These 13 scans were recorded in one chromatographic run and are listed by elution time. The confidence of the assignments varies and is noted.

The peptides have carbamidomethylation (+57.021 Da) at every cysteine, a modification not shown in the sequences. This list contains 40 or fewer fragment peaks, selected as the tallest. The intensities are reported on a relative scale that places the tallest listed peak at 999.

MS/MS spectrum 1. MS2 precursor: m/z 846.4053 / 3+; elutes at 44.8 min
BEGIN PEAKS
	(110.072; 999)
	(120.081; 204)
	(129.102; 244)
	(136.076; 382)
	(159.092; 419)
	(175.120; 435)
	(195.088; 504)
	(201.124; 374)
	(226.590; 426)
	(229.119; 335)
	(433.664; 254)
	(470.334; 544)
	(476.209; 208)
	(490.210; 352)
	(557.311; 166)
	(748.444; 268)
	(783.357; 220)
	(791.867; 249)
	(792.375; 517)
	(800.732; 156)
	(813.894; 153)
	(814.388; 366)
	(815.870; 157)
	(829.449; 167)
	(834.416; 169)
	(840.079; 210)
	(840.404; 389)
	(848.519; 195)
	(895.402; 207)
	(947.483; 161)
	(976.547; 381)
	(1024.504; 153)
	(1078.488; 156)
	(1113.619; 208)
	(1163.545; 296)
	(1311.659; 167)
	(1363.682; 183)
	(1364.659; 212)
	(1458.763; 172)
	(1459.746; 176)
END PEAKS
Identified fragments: 175.120 -> y_1 +R; 748.444 -> y_6; 976.547 -> y_8 +EV; 1113.619 -> y_9 +H; 557.311 -> y_9^2+; 195.088 -> b_2 +HG; 490.210 -> b_5 +SAH; 433.664 -> b_8^2+ +TDC; 1078.488 -> b_10 +IV; 840.079 -> precursor-H2O^3+; 840.404 -> precursor-NH3^3+; 110.072 -> immonium H; 120.081 -> immonium F
ID: HGSAHTDCIVTEDHEVAELFLR as its M+1 isotope
Conf.: 90%
Mods: only the fixed ones | Chemical formula: C108H166N32O37S | Monoisotopic mass: 2535.1812 Da

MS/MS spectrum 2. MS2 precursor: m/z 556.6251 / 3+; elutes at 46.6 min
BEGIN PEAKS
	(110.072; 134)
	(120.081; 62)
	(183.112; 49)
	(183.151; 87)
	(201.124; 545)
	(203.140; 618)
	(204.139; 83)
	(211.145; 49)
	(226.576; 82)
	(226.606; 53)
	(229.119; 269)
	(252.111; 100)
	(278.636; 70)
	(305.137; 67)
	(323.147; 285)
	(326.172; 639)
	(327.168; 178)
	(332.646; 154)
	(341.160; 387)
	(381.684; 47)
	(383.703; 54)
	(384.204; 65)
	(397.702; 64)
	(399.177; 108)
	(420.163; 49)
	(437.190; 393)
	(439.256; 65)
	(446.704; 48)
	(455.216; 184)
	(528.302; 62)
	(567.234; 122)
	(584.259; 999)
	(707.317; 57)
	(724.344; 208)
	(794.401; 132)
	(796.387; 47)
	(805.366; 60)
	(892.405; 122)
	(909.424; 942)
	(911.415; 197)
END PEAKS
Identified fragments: no ion series assigned
ID: unknown

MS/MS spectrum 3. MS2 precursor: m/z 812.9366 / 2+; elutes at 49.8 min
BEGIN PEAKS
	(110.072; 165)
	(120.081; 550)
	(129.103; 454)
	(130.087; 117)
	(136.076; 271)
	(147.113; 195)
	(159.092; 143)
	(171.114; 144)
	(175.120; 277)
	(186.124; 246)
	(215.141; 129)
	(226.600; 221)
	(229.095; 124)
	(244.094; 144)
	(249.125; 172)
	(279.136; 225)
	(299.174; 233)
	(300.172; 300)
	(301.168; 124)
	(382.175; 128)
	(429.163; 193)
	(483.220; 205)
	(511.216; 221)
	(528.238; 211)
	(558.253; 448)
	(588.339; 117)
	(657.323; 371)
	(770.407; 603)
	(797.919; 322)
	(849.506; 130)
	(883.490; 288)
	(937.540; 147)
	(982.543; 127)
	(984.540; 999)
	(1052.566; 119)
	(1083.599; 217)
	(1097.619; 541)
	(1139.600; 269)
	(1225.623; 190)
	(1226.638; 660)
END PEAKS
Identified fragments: 147.113 -> y_1 +K; 558.253 -> y_5; 657.323 -> y_6 +V; 770.407 -> y_7 +L; 883.490 -> y_8 +I; 984.540 -> y_9 +T; 1097.619 -> y_10 +I; 171.114 -> b_2 +IG; 528.238 -> b_5 +NNE; 129.103 -> y_1-H2O; 130.087 -> y_1-NH3; 382.175 -> b_4-NH3; 511.216 -> b_5-NH3
ID: IGNNEITILVND(-h2o)AEK
Conf.: 70%
Not ruled out: IGNNEITILVNDAE(-h2o)K, 15%; anything else, 15%
Positional isomers that this scan does not fully resolve.
Organism: Arabidopsis thaliana

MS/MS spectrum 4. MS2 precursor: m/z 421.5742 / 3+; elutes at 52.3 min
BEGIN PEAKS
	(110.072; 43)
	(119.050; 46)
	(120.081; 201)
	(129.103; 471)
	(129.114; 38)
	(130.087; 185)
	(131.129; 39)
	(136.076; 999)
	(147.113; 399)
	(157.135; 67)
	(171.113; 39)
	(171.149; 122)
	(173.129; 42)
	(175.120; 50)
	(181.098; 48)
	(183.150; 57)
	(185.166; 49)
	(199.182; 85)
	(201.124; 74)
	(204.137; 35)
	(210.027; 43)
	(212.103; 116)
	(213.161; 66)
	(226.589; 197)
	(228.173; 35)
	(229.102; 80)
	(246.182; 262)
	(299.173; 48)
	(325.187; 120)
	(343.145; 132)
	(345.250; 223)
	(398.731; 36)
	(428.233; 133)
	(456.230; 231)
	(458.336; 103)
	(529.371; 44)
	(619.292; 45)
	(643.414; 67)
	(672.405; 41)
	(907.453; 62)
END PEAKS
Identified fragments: 147.113 -> y_1 +K; 246.182 -> y_2 +V; 345.250 -> y_3 +V; 173.129 -> y_3^2+; 458.336 -> y_4 +L; 529.371 -> y_5 +A; 643.414 -> y_6 +N; 229.102 -> b_2 +MP; 343.145 -> b_3 +N; 456.230 -> b_4 +I; 619.292 -> b_5 +Y; 129.103 -> y_1-H2O; 130.087 -> y_1-NH3; 228.173 -> y_2-H2O; 428.233 -> a_4; 185.166 -> internal-LV-CO; 212.103 -> internal-PN; 213.161 -> internal-LV; 299.173 -> internal-NAL; 325.187 -> internal-PNI; 136.076 -> immonium Y
ID: MPNIYNALVVK as its M+1 isotope
Conf.: 99%
Mods: none | Chemical formula: C58H96N14O15S | Monoisotopic mass: 1260.6900 Da | Organism: Arabidopsis thaliana

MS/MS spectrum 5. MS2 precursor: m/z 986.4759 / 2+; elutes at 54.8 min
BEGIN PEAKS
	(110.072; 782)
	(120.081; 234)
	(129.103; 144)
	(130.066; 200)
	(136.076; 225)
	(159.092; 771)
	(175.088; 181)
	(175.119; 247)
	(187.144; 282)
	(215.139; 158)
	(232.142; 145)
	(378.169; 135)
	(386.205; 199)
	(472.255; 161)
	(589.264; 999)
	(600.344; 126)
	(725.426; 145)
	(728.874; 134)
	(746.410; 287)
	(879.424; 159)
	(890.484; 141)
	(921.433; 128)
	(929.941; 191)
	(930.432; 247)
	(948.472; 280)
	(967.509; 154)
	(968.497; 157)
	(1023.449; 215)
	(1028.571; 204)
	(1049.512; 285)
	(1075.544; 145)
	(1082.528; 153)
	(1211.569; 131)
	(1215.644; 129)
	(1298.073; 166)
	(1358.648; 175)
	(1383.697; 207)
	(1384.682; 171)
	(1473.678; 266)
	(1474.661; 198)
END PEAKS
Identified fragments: 378.169 -> y_3 +PFD; 589.264 -> y_6 +PGG; 967.509 -> y_9 +KLH; 1082.528 -> y_10 +D; 1211.569 -> y_11 +E; 1358.648 -> y_12 +F; 1473.678 -> y_13 +D; 879.424 -> y_16^2+ +NGL; 929.941 -> y_17^2+ +T; 215.139 -> b_2 +IT; 386.205 -> b_4 +NG; 1383.697 -> b_12; 921.433 -> y_17-NH3^2+; 187.144 -> a_2; 110.072 -> immonium H; 120.081 -> immonium F
ID: ITNGLDFEDKLHPGGPFD
Conf.: 99%
Mods: none | Chemical formula: C89H130N22O29 | Monoisotopic mass: 1970.9374 Da | Precursor error: -0.1 ppm | Termini: one end was not made by the enzyme

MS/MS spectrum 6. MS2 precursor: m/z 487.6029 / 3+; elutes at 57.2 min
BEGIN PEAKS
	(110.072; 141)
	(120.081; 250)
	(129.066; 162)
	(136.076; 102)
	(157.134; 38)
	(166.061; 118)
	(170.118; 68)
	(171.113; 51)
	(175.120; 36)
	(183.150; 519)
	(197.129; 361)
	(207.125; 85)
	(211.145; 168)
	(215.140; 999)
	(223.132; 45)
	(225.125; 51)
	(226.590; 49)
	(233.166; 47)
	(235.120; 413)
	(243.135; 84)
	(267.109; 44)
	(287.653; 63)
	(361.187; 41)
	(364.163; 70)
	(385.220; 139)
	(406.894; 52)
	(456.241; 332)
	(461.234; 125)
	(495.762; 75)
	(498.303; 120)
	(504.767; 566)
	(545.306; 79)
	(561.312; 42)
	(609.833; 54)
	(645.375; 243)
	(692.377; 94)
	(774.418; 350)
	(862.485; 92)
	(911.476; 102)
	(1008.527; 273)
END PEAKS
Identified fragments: 175.120 -> y_1 +R; 385.220 -> y_3 +LN(-nh3); 498.303 -> y_4 +I; 645.375 -> y_5 +F; 774.418 -> y_6 +E; 911.476 -> y_7 +H; 456.241 -> y_7^2+; 1008.527 -> y_8 +P; 504.767 -> y_8^2+; 561.312 -> y_9^2+ +L; 609.833 -> y_10^2+ +P; 406.894 -> y_10^3+; 243.135 -> b_2 +EI; 495.762 -> y_8-H2O^2+; 225.125 -> b_2-H2O; 215.140 -> a_2; 183.150 -> internal-IP-CO; 207.125 -> internal-PH-CO; 211.145 -> internal-IP; 235.120 -> internal-PH; 267.109 -> internal-HE; 364.163 -> internal-PHE; 110.072 -> immonium H; 120.081 -> immonium F
ID: EIPLPHEFILN(-nh3)R
Conf.: 75%
Not ruled out: anything else, 25%

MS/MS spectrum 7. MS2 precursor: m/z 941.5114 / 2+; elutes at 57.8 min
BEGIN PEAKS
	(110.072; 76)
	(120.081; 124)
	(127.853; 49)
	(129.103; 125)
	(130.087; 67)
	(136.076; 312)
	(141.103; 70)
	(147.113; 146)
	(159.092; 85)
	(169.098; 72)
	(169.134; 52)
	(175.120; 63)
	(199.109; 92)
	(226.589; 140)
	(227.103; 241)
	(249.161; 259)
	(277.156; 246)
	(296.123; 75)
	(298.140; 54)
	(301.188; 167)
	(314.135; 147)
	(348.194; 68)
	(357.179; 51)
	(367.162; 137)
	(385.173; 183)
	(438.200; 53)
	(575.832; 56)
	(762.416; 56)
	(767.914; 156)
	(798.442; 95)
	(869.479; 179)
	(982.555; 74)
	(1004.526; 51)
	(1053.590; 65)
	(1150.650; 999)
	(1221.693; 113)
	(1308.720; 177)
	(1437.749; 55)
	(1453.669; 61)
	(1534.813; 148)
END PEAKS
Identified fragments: 147.113 -> y_1 +K; 798.442 -> y_7; 869.479 -> y_8 +A; 982.555 -> y_9 +L; 1053.590 -> y_10 +A; 1150.650 -> y_11 +P; 575.832 -> y_11^2+; 1221.693 -> y_12 +A; 1308.720 -> y_13 +S; 1437.749 -> y_14 +E; 1534.813 -> y_15 +P; 767.914 -> y_15^2+; 277.156 -> b_2 +LY; 348.194 -> b_3 +A; 129.103 -> y_1-H2O; 130.087 -> y_1-NH3; 249.161 -> a_2; 141.103 -> internal-AP-CO; 169.098 -> internal-AP; 199.109 -> internal-PE-CO; 227.103 -> internal-PE; 296.123 -> internal-PES-H2O; 298.140 -> internal-APE; 314.135 -> internal-PES; 385.173 -> internal-APES; 136.076 -> immonium Y
ID: LYAPESAPALALN(-nh3)AQIEK
Conf.: 60%
Not ruled out: LYAPESAPALALNAQ(-nh3)IEK, 10%; anything else, 30%
Positional isomers that this scan does not fully resolve.

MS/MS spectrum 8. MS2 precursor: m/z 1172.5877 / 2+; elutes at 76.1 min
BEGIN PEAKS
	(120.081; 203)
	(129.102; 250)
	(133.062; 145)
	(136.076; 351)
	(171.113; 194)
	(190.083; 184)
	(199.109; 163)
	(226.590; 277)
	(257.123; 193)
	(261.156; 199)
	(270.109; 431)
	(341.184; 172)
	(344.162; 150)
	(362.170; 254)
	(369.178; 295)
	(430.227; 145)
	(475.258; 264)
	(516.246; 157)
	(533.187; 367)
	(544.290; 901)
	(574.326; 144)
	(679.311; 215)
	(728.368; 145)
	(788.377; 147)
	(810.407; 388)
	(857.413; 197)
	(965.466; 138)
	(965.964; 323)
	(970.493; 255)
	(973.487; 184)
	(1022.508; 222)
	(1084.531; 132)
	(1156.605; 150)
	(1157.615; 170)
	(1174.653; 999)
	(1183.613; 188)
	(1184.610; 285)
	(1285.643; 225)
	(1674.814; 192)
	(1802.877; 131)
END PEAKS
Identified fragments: 133.062 -> y_1 +N; 190.083 -> y_2 +G; 728.368 -> b_7; 857.413 -> b_8 +E; 970.493 -> b_9 +I; 1084.531 -> b_10 +N; 1183.613 -> b_11 +V
ID: GRDTLGQEINVTCEVQQLLGN
Conf.: 90%
Mods: only the fixed ones | Chemical formula: C96H162N30O36S | Monoisotopic mass: 2343.1489 Da | Precursor error: +5.1 ppm | Organism: Arabidopsis thaliana | Termini: one end was not made by the enzyme

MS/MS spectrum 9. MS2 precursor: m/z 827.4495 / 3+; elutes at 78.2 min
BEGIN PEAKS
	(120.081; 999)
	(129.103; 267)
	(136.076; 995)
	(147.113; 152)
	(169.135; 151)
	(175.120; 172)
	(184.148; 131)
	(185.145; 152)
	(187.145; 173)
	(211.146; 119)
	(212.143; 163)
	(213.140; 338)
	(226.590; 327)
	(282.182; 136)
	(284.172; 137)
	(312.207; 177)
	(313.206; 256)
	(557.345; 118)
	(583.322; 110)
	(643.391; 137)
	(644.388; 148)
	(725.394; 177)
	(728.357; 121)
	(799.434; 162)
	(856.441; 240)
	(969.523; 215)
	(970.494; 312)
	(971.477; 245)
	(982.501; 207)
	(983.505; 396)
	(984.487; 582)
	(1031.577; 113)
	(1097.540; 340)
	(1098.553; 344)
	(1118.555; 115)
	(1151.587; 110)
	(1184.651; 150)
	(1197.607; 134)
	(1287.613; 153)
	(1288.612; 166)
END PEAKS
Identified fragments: 147.113 -> y_1 +K; 284.172 -> y_2 +H; 583.322 -> y_5 +EGI; 725.394 -> y_7 +AA; 856.441 -> y_8 +M; 969.523 -> y_9 +L; 1097.540 -> b_10; 129.103 -> y_1-H2O; 120.081 -> immonium F; 136.076 -> immonium Y; 1098.553 -> b_10 isotope
ID: KASGFSNEYIVVTILMAAEGIHK as its M+2 isotope
Conf.: 90%
Mods: none | Chemical formula: C112H180N28O33S | Monoisotopic mass: 2477.2988 Da

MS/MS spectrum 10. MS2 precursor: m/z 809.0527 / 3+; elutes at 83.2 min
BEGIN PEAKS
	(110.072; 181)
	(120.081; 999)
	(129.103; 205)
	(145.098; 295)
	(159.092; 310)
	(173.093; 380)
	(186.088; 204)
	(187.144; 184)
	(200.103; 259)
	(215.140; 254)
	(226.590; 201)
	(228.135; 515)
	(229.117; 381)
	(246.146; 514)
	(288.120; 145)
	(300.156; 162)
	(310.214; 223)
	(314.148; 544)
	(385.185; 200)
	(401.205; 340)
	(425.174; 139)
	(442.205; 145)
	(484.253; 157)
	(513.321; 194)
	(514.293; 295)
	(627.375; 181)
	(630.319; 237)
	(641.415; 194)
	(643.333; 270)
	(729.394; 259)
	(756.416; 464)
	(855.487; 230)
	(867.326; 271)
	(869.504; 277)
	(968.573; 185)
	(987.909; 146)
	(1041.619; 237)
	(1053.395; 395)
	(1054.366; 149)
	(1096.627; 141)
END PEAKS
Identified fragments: 867.326 -> y_7; 1053.395 -> y_8 +W; 215.140 -> b_2 +LT; 129.103 -> y_1-H2O; 310.214 -> b_3-H2O; 187.144 -> a_2; 120.081 -> immonium F; 159.092 -> immonium W
ID: LTLILDPTEEFVWDDESCNK as its M+1 isotope
Conf.: 60%
Not ruled out: anything else, 40%

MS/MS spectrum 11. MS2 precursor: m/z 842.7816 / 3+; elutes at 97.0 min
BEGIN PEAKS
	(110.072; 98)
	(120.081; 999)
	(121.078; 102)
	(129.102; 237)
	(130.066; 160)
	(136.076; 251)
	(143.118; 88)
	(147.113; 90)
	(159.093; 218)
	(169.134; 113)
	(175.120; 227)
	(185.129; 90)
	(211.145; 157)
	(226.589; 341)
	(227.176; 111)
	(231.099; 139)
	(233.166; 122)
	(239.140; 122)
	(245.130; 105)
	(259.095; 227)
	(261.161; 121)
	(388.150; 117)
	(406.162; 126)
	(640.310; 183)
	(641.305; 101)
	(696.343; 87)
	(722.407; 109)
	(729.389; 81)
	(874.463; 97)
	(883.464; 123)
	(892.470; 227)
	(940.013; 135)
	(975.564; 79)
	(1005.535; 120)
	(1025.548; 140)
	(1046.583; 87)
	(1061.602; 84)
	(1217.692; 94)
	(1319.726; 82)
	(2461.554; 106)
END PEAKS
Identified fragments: 147.113 -> y_1 +K; 696.343 -> y_6; 892.470 -> y_8 +PV; 1005.535 -> y_9 +L; 1319.726 -> y_12 +EGK; 883.464 -> y_16^2+; 940.013 -> y_17^2+ +L; 259.095 -> b_2 +EE; 406.162 -> b_3 +F; 129.102 -> y_1-H2O; 159.093 -> y_3-H2O^2+; 874.463 -> y_8-H2O; 388.150 -> b_3-H2O; 231.099 -> a_2; 211.145 -> internal-LP; 233.166 -> internal-FL-CO; 261.161 -> internal-FL; 120.081 -> immonium F
ID: EEFLQLFADLEGKLPVMVMSTK as its M+1 isotope
Conf.: 90%
Mods: none | Chemical formula: C115H185N25O34S2 | Monoisotopic mass: 2524.2957 Da

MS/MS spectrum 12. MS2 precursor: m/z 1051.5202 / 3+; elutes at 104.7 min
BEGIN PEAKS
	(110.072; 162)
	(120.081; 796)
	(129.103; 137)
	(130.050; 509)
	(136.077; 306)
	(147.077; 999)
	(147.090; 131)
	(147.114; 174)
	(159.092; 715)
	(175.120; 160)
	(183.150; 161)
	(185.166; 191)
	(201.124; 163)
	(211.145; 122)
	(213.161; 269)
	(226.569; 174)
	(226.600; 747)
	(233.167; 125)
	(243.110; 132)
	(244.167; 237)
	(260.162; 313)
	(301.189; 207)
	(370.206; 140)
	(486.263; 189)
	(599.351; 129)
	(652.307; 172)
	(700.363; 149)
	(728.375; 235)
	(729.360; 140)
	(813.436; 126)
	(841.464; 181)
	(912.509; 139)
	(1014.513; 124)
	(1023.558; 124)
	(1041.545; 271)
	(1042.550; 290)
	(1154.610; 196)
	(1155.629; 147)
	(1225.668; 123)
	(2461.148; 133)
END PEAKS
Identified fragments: 147.077 -> y_1 +Q; 260.162 -> y_2 +L; 213.161 -> b_2 +VL; 486.263 -> b_5 +SGE; 599.351 -> b_6 +I; 728.375 -> b_7 +E; 841.464 -> b_8 +L; 912.509 -> b_9 +A; 1041.545 -> b_10 +E; 1154.610 -> b_11 +L; 1225.668 -> b_12 +A; 130.050 -> y_1-NH3; 185.166 -> a_2; 201.124 -> internal-LS; 243.110 -> internal-NQ; 120.081 -> immonium F; 1042.550 -> b_10 isotope
ID: VLSGEIELAELAEMTGFSLDQANETNQLQ as its M+2 isotope
Conf.: 75%
Not ruled out: VLSGEIELAELAEMTGFSLDQAN(deam)ETNQLQ as its M+1 isotope, 5%; anything else, 20%
A deamidated peptide is hard to tell from a heavier isotope of the unmodified one.

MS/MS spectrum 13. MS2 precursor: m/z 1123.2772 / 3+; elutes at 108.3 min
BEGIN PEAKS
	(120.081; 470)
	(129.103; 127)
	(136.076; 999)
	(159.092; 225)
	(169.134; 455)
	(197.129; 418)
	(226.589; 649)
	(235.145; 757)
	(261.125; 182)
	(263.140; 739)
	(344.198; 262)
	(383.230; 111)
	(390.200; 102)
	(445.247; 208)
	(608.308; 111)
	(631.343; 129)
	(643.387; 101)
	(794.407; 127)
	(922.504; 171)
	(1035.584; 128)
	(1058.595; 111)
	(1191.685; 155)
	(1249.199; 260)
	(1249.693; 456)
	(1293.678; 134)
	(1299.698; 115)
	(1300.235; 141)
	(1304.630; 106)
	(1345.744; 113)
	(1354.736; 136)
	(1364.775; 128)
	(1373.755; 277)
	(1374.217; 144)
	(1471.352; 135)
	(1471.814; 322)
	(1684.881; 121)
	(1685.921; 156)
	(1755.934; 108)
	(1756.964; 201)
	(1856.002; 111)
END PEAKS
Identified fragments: 390.200 -> y_3 +NEK; 631.343 -> y_5 +IQ; 794.407 -> y_6 +Y; 922.504 -> y_7 +K; 1035.584 -> y_8 +L; 1191.685 -> y_10 +GV; 1354.736 -> y_11 +Y; 1684.881 -> y_15; 1755.934 -> y_16 +A; 1249.199 -> y_23^2+; 1299.698 -> y_24^2+ +T; 263.140 -> b_2 +YV; 129.103 -> y_1-H2O; 235.145 -> a_2; 169.134 -> internal-PV-CO; 197.129 -> internal-PV; 261.125 -> internal-YP; 344.198 -> internal-PVF; 383.230 -> internal-PSVV; 445.247 -> internal-PVFT; 643.387 -> internal-PSVVLF; 120.081 -> immonium F; 136.076 -> immonium Y; 1249.693 -> y_23^2+ isotope
ID: YVYPVFTPSVVLFVAGTTAYGVLKYIQNEK as its M+1 isotope
Conf.: 90%
Mods: none | Chemical formula: C163H244N34O43 | Monoisotopic mass: 3365.7952 Da

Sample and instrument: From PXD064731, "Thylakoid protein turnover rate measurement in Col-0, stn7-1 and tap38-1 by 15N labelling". In terms of species, the sample is from Arabidopsis thaliana. The proteins were cleaved with trypsin. The spectra come from Orbitrap Exploris 240, and fragmentation was by HCD.